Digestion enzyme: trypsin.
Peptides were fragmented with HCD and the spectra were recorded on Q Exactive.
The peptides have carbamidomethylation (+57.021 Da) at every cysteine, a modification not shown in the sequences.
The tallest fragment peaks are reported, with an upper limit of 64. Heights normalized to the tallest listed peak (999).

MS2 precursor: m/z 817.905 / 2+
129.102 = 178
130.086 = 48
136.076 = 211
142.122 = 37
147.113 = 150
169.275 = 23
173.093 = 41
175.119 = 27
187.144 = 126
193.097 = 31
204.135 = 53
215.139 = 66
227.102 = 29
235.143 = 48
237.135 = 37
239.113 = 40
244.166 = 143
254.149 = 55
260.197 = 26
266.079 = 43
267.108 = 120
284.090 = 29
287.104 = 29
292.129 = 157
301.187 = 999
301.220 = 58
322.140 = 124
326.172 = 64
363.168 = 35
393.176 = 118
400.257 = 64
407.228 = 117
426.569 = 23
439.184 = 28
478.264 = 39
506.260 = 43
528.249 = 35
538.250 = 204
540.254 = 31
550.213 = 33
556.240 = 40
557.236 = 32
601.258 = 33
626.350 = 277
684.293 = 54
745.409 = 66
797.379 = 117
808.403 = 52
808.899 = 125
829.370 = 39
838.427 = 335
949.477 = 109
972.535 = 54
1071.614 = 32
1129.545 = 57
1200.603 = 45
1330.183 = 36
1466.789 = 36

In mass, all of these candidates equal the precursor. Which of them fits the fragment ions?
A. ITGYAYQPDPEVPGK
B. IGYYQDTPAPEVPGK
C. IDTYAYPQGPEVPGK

A.

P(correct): 0.99
Assigned peaks: 129.102 is y1-H2O; 130.086 is y1-NH3; 136.076 is Y immonium; 147.113 is y1; 187.144 is a2; 204.135 is y2; 215.139 is b2; 227.102 is internal PE; 244.166 is a3; 254.149 is b3-H2O; 292.129 is internal YQ; 301.187 is y3; 322.140 is internal TGY; 326.172 is internal PEV; 363.168 is internal AYQ; 393.176 is internal TGYA; 400.257 is y4; 439.184 is internal PDPE; 478.264 is a5; 506.260 is b5; 538.250 is internal PDPEV; 626.350 is y6; 797.379 is b7; 808.899 is parent-H2O++; 838.427 is y8; 949.477 is y9-NH3; 1129.545 is y10; 1200.603 is y11